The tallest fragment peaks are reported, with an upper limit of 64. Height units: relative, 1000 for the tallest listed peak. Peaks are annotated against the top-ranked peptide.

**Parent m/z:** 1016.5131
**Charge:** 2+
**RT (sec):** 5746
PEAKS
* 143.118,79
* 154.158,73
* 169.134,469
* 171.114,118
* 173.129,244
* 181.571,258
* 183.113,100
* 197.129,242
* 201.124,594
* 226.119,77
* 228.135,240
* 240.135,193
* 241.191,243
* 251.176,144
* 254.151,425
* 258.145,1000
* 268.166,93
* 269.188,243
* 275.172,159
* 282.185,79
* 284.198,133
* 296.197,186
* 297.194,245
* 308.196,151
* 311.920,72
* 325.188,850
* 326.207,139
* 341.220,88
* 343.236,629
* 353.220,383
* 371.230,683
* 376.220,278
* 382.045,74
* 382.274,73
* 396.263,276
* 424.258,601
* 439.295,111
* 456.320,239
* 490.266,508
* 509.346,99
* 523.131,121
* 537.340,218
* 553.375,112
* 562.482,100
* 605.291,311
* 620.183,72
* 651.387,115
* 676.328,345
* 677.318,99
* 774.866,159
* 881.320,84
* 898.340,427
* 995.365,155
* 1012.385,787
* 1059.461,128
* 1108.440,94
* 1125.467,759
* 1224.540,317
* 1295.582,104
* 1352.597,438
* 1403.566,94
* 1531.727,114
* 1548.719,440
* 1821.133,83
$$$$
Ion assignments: 275.172 is y3+ +GAK; 376.220 is y4+ +T; 490.266 is y5+ +N; 605.291 is y6+ +D; 676.328 is y7+ +A; 898.340 is y8+ +C(cys); 1012.385 is y9+ +N; 1125.467 is y10+ +I; 1224.540 is y11+ +V; 1295.582 is y12+ +A; 1352.597 is y13+ +G; 1548.719 is y15+ +PV; 774.866 is y15++; 201.124 is b2+ +IS; 371.230 is b4+ +LG; 258.145 is y3-NH3+; 881.320 is y8-NH3+; 995.365 is y9-NH3+; 1108.440 is y10-NH3+; 183.113 is b2-H2O+; 296.197 is b3-H2O+; 353.220 is b4-H2O+; 173.129 is a2+; 343.236 is a4+; 143.118 is internal-LG-CO; 169.134 is internal-PV-CO; 171.114 is internal-LG; 197.129 is internal-PV; 228.135 is internal-IN; 254.151 is internal-PVG; 268.166 is internal-GLP; 284.198 is internal-LGL; 325.188 is internal-PVGA; 341.220 is internal-GAVI; 424.258 is internal-PVGAV; 523.131 is internal-NC(cys)AD; 537.340 is internal-PVGAVI
Best candidate: ISLGLPVGAVINC(cys)ADNTGAK (confidence 0.90)
Mods: cysteinylation on C13 | Monoisotopic mass: 2031.0129 Da | Error: -0.6 ppm | Bonds covered: 14 of 19 | Protein's organism: Homo sapiens | Observed mass: 2031.012 Da | Order not shown by the fragments: I1-S2, L3-G4, P6-V7, G18-K20

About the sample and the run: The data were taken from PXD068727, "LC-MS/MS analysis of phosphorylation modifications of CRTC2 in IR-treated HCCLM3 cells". The sample comes from Homo sapiens. Sample conditions: strain: HCCLM3; material: cells; treatment: ionizing irradiation; extract: CRTC2 pull-down, tryptic digest. Digest: trypsin. Fragmentation was carried out by HCD, with Orbitrap Eclipse as the instrument.